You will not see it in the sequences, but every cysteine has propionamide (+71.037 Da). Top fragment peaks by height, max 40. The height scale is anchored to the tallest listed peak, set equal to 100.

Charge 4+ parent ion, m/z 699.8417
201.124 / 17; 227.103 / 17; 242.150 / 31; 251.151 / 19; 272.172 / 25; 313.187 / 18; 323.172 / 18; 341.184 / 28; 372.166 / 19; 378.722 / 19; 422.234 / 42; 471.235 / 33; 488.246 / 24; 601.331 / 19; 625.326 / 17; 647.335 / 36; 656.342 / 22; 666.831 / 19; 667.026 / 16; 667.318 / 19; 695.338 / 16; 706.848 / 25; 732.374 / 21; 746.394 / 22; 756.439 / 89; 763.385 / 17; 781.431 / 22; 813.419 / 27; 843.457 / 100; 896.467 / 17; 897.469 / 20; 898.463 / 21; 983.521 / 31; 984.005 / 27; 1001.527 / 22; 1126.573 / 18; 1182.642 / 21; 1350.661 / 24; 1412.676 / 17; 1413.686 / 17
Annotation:
y5 647.335
y6 746.394
y7 843.457
y7(2+) 422.234
y9 1001.527
y12 1350.661
y13(2+) 732.374
y19(2+) 1126.573
b10(2+) 667.318
y9-18 983.521
y12-18(2+) 666.831
parent-18(4+) 695.338
Peptide: CPCVDLFYLHLPDHGTPVEETLR
Chance of being right: 90%
Mods: only the fixed ones
Chemical formula: C125H190N32O37S2
Precursor error: -1.2 ppm
Bonds covered: 7 of 22
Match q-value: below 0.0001
Observed mass: 2795.338 Da
Stretches of unproven order: C1-V4, D5-H10, P12-H14, G15-T16, E19-R23

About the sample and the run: organism=Bos taurus. Sample conditions: strain: German Holstein; material: kidney cortex and medulla; medium: total mixed ration, 15% crude protein. Digestion was done with trypsin. Spectra were acquired on Q Exactive HF.